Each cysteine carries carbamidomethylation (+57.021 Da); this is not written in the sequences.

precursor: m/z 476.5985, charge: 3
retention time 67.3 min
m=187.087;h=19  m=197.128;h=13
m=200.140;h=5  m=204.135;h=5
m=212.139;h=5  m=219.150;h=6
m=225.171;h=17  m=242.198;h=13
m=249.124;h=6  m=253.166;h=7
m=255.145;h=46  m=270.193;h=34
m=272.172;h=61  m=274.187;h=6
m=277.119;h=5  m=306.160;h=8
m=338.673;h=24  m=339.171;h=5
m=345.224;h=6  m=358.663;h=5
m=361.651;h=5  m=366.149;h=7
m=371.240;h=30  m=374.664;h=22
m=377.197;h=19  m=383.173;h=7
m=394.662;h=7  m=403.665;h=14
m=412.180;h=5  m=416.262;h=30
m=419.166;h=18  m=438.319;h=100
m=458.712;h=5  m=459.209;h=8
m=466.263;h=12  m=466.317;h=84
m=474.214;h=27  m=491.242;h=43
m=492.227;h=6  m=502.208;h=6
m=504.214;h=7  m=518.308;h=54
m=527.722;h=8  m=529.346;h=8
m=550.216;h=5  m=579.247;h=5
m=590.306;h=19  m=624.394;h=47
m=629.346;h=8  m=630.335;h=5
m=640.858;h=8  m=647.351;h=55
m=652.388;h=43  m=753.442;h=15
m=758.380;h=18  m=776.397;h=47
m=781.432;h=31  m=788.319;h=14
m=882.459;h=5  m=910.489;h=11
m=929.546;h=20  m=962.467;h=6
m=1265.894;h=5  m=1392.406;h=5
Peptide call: RIPVWEEFVPR (confidence 99%)
PTMs: none; Backbone bonds with an ion: 7 of 10; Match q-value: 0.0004; Neutral mass: 1426.774 Da; Specificity: one end was not made by the enzyme; Order not shown by the fragments: R1-I2, P3-V4, P10-R11
Peaks accounted for:
197.13  int PV
242.20  a_2
249.12  int EF-CO
253.17  b_2-NH3
255.15  y_2-NH3
270.19  b_2
272.17  y_2
277.12  int EF
371.24  y_3
438.32  a_4
466.32  b_4
518.31  y_4
624.39  a_5
629.35  y_5-H2O
630.34  y_5-NH3
647.35  y_5
652.39  b_5
753.44  a_6
758.38  y_6-H2O
776.40  y_6
781.43  b_6
910.49  b_7
962.47  y_7

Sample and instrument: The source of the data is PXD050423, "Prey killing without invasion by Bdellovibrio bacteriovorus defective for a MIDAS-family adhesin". Sample details: organism: Escherichia coli prey with Bdellovibrio bacteriovorus predator; strain: B. bacteriovorus HD100 Δbd0875 on E. coli S17-1; material: empty bdelloplasts enriched by Percoll gradient; genotype: predator deletion of bd0875 (MIDAS adhesin). Cleavage enzyme: trypsin. Instrument used: Q Exactive. Fragmentation used: HCD.